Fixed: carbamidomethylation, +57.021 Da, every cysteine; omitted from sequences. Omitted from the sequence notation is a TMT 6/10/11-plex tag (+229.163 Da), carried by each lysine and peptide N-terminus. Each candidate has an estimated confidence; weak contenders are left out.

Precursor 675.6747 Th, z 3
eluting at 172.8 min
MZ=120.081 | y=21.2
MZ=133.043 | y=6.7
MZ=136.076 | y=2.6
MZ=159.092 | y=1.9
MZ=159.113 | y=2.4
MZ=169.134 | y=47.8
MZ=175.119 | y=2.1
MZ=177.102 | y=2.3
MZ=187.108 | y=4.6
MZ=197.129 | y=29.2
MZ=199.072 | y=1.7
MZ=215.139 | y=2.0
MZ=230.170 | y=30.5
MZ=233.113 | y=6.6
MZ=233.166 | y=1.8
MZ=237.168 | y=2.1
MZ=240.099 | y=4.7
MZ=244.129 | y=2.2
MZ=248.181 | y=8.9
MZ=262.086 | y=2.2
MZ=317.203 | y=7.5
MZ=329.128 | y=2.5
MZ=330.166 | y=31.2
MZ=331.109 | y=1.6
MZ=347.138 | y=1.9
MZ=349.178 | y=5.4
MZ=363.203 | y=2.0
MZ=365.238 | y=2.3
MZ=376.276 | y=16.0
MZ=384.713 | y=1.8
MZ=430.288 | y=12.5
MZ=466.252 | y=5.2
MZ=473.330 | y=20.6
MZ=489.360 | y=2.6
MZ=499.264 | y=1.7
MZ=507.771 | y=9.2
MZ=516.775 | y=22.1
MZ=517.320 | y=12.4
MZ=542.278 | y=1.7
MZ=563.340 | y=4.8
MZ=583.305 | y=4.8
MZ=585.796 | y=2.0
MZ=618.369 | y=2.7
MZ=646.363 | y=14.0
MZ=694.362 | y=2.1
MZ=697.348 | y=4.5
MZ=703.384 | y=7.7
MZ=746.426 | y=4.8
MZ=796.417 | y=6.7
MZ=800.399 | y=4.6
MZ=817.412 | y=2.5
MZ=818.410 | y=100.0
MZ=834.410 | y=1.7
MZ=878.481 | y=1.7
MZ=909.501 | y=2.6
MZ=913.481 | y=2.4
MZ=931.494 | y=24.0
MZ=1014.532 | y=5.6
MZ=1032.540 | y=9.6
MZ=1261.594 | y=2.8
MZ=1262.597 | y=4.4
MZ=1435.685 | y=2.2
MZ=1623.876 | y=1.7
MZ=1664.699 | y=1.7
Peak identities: 233.113 [y2 +VD] | 330.166 [y3 +P] | 317.203 [b1 +S] | 430.288 [b2 +L] | 517.320 [b3 +S] | 646.363 [b4 +E] | 703.384 [b5 +G] | 818.410 [b6 +D] | 931.494 [b7 +I] | 1032.540 [b8 +T] | 1435.685 [b12] | 800.399 [b6-H2O] | 913.481 [b7-H2O] | 1014.532 [b8-H2O] | 1261.594 [b10-H2O] | 618.369 [a4] | 159.113 [internal-SV-CO] | 169.134 [internal-PV-CO] | 187.108 [internal-SV] | 197.129 [internal-PV] | 215.139 [internal-IT] | 244.129 [internal-SVG] | 262.086 [internal-TC] | 329.128 [internal-CSV-H2O] | 347.138 [internal-CSV] | 120.081 [immonium F] | 133.043 [immonium C(cam)] | 230.170 [cleaved tag]
Possible sequences:
* SLSEGDITCSVGFIPVD, probability 99%
Modifications: only the fixed ones
Elemental formula: C85[13C]4H142N19[15N]O31S
Matched intensity: 71%
Bonds covered: 11 of 16
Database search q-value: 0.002
Species: Homo sapiens
Cleavage: one end was not made by the enzyme
Order taken from the database: C9-G12, F13-I14, V16-D17

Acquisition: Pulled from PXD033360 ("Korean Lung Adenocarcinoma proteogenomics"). The biological material was derived from Homo sapiens. The sample: material: lung tissue; clinical group: never-smoker lung adenocarcinoma without EGFR or ALK alteration; extract: tryptic peptides, high-pH reversed-phase fraction, global proteome; fraction: 5. Peptides were generated by digestion with trypsin. Instrument: Q Exactive (fragmentation by HCD).